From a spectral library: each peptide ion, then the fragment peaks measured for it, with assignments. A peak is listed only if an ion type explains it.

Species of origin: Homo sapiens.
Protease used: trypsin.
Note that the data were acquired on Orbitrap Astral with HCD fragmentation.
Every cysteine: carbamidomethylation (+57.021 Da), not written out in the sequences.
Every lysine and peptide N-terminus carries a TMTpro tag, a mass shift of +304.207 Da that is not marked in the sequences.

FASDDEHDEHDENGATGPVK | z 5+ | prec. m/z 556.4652
110.071(103) <H immonium>
324.225(143) <y3++>
451.319(999) <y1>
534.890(105) <b11+++>
550.390(228) <y2>
577.905(153) <b12+++>
611.272(125) <b8++>
615.922(549) <b13+++>
634.929(350) <b14+++>
635.262(489) <b14+++ isotope>
675.790(135) <b9++>
801.831(197) <b11++>
866.355(122) <b12++>
969.457(108) <b6>
978.401(103) <b15-H2O++>
Conf.: 99%